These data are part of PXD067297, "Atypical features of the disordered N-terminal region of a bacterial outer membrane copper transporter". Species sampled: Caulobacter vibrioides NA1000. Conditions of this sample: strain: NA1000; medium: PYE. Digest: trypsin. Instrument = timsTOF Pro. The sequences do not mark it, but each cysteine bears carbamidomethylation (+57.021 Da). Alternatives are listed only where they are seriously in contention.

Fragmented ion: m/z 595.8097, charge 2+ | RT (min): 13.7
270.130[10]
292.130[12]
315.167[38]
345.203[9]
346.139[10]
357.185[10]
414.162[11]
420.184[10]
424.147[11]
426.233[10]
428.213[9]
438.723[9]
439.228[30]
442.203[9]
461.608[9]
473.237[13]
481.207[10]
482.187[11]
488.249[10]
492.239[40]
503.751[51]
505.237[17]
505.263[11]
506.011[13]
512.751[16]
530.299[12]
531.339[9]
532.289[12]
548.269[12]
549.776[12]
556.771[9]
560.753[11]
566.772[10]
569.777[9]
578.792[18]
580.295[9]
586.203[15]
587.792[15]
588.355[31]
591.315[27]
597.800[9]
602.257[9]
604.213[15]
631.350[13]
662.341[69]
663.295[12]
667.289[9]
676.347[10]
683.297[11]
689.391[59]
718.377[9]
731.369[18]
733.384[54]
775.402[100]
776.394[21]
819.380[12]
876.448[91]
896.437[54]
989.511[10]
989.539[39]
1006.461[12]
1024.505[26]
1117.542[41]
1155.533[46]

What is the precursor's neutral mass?
1189.605 Da, i.e. (m/z − 1.00728) × 2.

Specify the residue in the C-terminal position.
Arginine [R].

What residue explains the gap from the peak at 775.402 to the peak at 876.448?
The interval measures 101.046 and matches threonine (T), residue mass 101.048.

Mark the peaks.
532.289 y4; 631.350 y5; 718.377 y6; 775.402 y7; 876.448 y8; 438.723 y8^2; 989.539 y9; 315.167 b3; 473.237 b5

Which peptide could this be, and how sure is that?
SNLTGSVQTQR
Confidence: 0.99

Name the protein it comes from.
Beta-barrel porin type 2 (CCNA_00162, A0A0H3C3X1), residues 138 to 148.

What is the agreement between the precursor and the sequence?
Theory gives m/z 595.8098; the error is then -0.2 ppm.

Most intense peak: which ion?
The signal at m/z 775.402 corresponds to y7, namely the last 7 residues (GSVQTQR), charge 1+.